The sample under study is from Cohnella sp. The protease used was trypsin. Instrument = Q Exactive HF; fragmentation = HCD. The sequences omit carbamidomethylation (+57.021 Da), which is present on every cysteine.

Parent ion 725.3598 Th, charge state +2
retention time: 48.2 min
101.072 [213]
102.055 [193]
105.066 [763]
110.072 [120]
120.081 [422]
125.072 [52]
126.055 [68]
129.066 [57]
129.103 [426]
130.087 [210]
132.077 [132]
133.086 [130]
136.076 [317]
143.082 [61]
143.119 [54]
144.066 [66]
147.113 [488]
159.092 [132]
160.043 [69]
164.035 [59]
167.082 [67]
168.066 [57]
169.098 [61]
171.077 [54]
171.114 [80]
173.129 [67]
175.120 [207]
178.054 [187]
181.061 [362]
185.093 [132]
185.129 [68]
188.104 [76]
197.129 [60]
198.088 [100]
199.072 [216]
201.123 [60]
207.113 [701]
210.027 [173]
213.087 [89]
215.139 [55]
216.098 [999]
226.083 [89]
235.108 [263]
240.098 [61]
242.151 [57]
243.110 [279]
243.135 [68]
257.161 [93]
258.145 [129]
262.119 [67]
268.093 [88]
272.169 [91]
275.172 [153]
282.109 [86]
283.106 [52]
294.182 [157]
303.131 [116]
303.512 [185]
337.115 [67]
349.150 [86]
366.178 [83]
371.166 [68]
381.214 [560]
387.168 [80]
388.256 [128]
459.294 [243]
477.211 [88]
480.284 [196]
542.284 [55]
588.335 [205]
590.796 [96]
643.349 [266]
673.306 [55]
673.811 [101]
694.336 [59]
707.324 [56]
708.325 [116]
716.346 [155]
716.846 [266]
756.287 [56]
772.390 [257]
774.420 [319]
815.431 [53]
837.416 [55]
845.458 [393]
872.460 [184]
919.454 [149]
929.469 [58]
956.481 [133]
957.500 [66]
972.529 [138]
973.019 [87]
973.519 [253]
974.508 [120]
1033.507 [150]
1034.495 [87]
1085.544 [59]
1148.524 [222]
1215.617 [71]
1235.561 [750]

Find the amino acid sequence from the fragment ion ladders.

Precursor: m/z 725.3598; charge: 2+; neutral mass: 1448.705 Da.

y ladder (C-terminus first), start = water + proton (19.018):
y1 147.113: +128.095 = K
y2 275.172: +128.059 = Q
y3 388.256: +113.084 = L/I
y4 459.294: +71.038 = A
y5 588.335: +129.041 = E
y6 774.420: +186.085 = W
y7 845.458: +71.038 = A
y8 973.519: +128.061 = Q
y10 1215.617: +242.098 = a gap that may be N + Q (this step gives no order)
Step from the final y ion to the whole peptide (MH+): 234.10 = a gap that may be A + Y, or F + S, or H + P (this step gives no order)

With a proton (1.007) as the starting point, the b ladder from the N-terminus reads:
b2 235.108: +234.101 = a gap that may be A + Y, or F + S, or H + P (this step gives no order)
b3 349.150: +114.042 = N
b4 477.211: +128.061 = Q

From these steps alone: <gap 234.101>NQQAWEALQK. I and L are not distinguished.

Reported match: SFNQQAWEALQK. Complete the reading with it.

234.101 Da is SF, whose residues add up to 234.100.
The whole peptide comes to 1448.705 Da, against 1448.705 measured.

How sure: near certain
Peak assignments: {"y1": 147.11, "y2": 275.17, "y3": 388.26, "y4": 459.29, "y5": 588.34, "y6": 774.42, "y7": 845.46, "y8": 973.52, "y10": 1215.62, "b2": 235.11, "b3": 349.15, "b4": 477.21, "y1-H2O": 129.10, "y1-NH3": 130.09, "y2-H2O": 257.16, "y2-NH3": 258.15, "y8-NH3": 956.48, "y9-H2O++": 542.28, "a2": 207.11, "parent-NH3++": 716.85, "internal NQQ": 371.17, "internal AWE": 387.17, "imm Q": 101.07, "imm E": 102.06, "imm F": 120.08, "imm W": 159.09}